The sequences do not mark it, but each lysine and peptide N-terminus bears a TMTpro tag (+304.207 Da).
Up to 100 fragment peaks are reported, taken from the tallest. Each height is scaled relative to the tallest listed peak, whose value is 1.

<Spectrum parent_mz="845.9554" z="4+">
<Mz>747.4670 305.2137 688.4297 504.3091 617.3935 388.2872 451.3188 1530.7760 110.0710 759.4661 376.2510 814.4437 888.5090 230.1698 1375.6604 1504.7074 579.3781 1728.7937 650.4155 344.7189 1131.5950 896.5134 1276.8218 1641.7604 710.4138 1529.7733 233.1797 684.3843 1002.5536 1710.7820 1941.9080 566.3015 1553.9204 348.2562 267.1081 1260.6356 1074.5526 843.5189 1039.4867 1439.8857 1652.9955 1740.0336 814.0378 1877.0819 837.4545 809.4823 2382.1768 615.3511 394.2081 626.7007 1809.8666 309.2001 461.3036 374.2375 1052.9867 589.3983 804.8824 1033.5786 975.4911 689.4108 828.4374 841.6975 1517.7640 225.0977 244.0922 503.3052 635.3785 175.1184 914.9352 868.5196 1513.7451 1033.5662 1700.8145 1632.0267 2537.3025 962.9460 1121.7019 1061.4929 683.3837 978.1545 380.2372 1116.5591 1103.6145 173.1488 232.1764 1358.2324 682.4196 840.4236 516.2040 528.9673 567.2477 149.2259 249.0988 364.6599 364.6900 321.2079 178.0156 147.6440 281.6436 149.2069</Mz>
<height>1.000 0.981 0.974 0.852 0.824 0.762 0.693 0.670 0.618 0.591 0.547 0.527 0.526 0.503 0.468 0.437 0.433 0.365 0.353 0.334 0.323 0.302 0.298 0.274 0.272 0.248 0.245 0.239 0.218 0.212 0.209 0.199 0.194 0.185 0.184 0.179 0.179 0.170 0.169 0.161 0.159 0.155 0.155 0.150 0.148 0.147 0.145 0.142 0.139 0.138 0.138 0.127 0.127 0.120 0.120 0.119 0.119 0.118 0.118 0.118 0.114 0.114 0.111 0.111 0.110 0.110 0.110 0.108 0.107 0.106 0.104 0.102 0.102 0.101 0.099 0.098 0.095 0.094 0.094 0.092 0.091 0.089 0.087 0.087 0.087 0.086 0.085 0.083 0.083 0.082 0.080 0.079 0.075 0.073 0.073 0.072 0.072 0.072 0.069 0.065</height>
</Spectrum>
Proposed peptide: AQIAAENEEDEHSVNYKPPAQK, probability 98%
Modifications: only the fixed ones
Elemental formula: C129[13C]21H237N33[15N]6O48
Monoisotopic mass: 3379.7830 Da
Precursor mass error: +2.8 ppm
Cleavages seen: 20 of 21
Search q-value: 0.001
Assigned peaks: 110.0710 [imm H], 225.0977 [int(HS)], 244.0922 [int(EN)], 249.0988 [int(EH-H2O)], 267.1081 [int(EH)], 305.2137 [tag ion], 348.2562 [a1], 374.2375 [y4²⁺], 376.2510 [b1], 394.2081 [int(PPAQ)], 451.3188 [y1], 504.3091 [b2], 579.3781 [y2], 589.3983 [a3], 617.3935 [b3], 650.4155 [y3], 688.4297 [b4], 710.4138 [int(NYK)], 747.4670 [y4], 759.4661 [b5], 809.4823 [int(VNYK)], 841.6975 [p-NH3⁴⁺], 888.5090 [b6], 962.9460 [b15-NH3²⁺], 1002.5536 [b7], 1052.9867 [b16²⁺], 1131.5950 [b8], 1260.6356 [b9], 1276.8218 [y6], 1375.6604 [b10], 1439.8857 [y7], 1504.7074 [b11], 1553.9204 [y8], 1641.7604 [b12], 1652.9955 [y9], 1710.7820 [b13-H2O], 1728.7937 [b13], 1740.0336 [y10], 1809.8666 [b14-H2O], 1877.0819 [y11], 1941.9080 [b15]

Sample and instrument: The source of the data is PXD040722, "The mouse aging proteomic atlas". The specimen is from Mus musculus. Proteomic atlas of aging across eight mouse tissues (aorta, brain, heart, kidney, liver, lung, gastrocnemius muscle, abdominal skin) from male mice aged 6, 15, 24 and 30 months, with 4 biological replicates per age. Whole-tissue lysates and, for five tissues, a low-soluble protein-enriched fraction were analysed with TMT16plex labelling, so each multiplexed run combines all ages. The sample: strain: C57BL/6J; genotype: wild type; mixed in run: ages 6, 15, 24 and 30 months. Digestion: trypsin. The measurements were made on Orbitrap Fusion Lumos.